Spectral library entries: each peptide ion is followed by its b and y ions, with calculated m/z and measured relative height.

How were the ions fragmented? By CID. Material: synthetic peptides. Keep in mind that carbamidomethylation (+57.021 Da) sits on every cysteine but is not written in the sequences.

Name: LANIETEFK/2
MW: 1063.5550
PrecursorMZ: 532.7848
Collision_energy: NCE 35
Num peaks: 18
185.128 14 b2
294.181 13 y2
299.171 18 b3
327.161 1 y5++
383.703 1 y6++
412.255 17 b4
423.224 5 y3
440.724 20 y7++
476.243 2 y8++
524.271 52 y4
541.298 3 b5
642.346 2 b6
653.314 70 y5
766.398 28 y6
771.388 6 b7
880.441 100 y7
918.457 3 b8
951.478 12 y8

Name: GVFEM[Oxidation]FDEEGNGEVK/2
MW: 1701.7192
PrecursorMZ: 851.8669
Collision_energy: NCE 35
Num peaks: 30
246.181 13 y2
304.166 4 b3
375.224 4 y3
431.201 2 y8++
432.245 21 y4
433.208 10 b4
488.715 1 y9++
546.288 19 y5
562.249 12 y10++
580.244 19 b5
603.310 56 y6
635.766 9 y11++
700.288 16 y12++
727.312 18 b6
732.352 38 y7
773.822 100 y13++
823.356 59 y14++
861.395 22 y8
971.382 21 b8
976.422 58 y9
1100.424 30 b9
1123.490 60 y10
1157.446 4 b10
1270.526 33 y11
1271.489 25 b11
1328.510 5 b12
1399.568 13 y12
1457.553 31 b13
1546.637 5 y13
1556.621 29 b14

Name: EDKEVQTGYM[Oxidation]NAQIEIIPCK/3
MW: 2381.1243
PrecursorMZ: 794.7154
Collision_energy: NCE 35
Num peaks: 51
245.077 1 b2
259.144 1 y4++
301.145 1 b5++
307.143 7 y2
365.174 1 b6++
373.172 2 b3
380.207 2 y6++
404.196 100 y3
436.749 3 y7++
444.209 2 b8++
502.214 3 b4
517.280 27 y4
536.297 3 y9++
593.318 1 y10++
599.258 4 b10++
601.283 7 b5
630.364 13 y5
656.280 4 b11++
666.836 7 y11++
691.798 14 b12++
729.341 13 b6
748.368 6 y12++
759.407 42 y6
776.879 22 y13++
812.370 16 b14++
827.402 14 y14++
830.389 7 b7
872.491 29 y7
876.891 9 b15++
887.411 2 b8
891.432 12 y15++
933.433 35 b16++
940.966 2 y16++
1000.550 19 y8
1005.487 2 y17++
1038.501 3 b18++
1050.474 6 b9
1069.535 2 y18++
1071.587 6 y9
1118.517 6 b19++
1185.630 5 y10
1197.509 2 b10
1311.552 1 b11
1332.665 1 y11
1382.589 3 b12
1495.728 1 y12
1510.648 1 b13
1552.750 1 y13
1623.732 1 b14
1865.859 1 b16
1978.943 1 b17

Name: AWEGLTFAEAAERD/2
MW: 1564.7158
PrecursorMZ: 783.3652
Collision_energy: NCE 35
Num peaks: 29
258.124 9 b2
290.146 8 y2
381.175 1 y7++
387.166 6 b3
419.188 13 y3
444.188 4 b4
490.226 22 y4
505.233 1 y9++
557.272 17 b5
561.263 28 y5
590.286 1 y11++
654.807 14 y12++
658.320 23 b6
690.305 32 y6
716.846 100 b13++
747.847 4 y13++
761.342 49 y7
805.388 8 b7
876.425 13 b8
908.411 43 y8
1005.468 13 b9
1009.458 63 y9
1076.505 13 b10
1122.543 8 y10
1147.542 11 b11
1179.564 27 y11
1276.584 9 b12
1308.607 15 y12
1432.686 1 b13

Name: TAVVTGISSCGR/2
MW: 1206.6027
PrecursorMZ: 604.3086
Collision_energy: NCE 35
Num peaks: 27
173.092 3 b2
175.119 1 y1
232.140 5 y2
272.160 32 b3
340.163 1 y6++
368.674 1 y7++
371.229 25 b4
392.171 24 y3
419.198 3 y8++
468.732 9 y9++
472.277 31 b5
479.203 61 y4
518.266 25 y10++
529.298 18 b6
553.785 1 y11++
566.235 100 y5
642.382 50 b7
679.319 31 y6
729.414 35 b8
736.341 93 y7
816.446 9 b9
837.388 98 y8
936.457 56 y9
976.477 5 b10
1033.498 3 b11
1035.525 12 y10
1106.562 1 y11

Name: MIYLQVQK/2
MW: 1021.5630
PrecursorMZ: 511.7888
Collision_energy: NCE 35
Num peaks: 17
147.113 1 y1
245.132 22 b2
251.653 1 y4++
275.171 1 y2
308.195 1 y5++
374.240 4 y3
389.727 6 y6++
408.195 9 b3
446.269 2 y7++
502.298 12 y4
521.279 2 b4
615.382 16 y5
649.338 3 b5
748.406 4 b6
778.446 100 y6
876.465 8 b7
891.530 6 y7

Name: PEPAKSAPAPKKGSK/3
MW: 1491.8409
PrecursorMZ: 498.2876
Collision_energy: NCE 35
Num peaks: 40
147.113 1 y1
210.134 1 y4++
227.103 24 b2
234.145 1 y2
262.147 1 b5++
274.182 1 y5++
291.166 1 y3
322.708 2 y6++
324.155 1 b3
341.182 1 b7++
358.227 1 y7++
389.708 1 b8++
395.193 1 b4
406.753 6 y8++
419.261 3 y4
425.227 3 b9++
442.272 1 y9++
473.753 5 b10++
485.788 5 y10++
523.287 1 b5
537.801 1 b11++
547.356 1 y5
549.835 4 y11++
585.354 3 y12++
601.848 3 b12++
610.320 4 b6
630.359 2 b13++
633.880 100 y13++
644.409 6 y6
673.875 4 b14++
681.357 4 b7
698.401 3 y14++
715.446 1 y7
778.409 1 b8
812.499 6 y8
849.446 2 b9
883.536 1 y9
970.568 2 y10
1074.594 1 b11
1098.663 1 y11

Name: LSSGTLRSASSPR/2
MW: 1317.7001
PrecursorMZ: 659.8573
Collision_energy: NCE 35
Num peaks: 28
201.123 8 b2
272.172 12 y2
288.155 3 b3
345.177 3 b4
358.208 1 b7++
359.204 6 y3
437.243 3 b9++
437.249 3 y8++
446.225 10 b5
446.236 10 y4
516.283 100 y10++
517.273 65 y5
524.275 3 b11++
559.309 23 b6
559.799 23 y11++
603.315 8 y12++
604.305 39 y6
715.410 13 b7
760.406 3 y7
802.442 5 b8
873.479 8 b9
873.490 8 y8
960.511 8 b10
974.538 1 y9
1031.559 19 y10
1047.543 28 b11
1118.591 9 y11
1144.596 5 b12

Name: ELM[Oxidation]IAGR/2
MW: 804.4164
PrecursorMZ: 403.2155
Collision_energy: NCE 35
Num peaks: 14
175.119 5 y1
208.634 1 y4++
232.140 84 y2
243.134 4 b2
282.152 25 y5++
303.178 100 y3
338.694 2 y6++
390.169 4 b3
416.262 57 y4
503.253 2 b4
563.297 14 y5
574.291 2 b5
631.312 1 b6
676.381 1 y6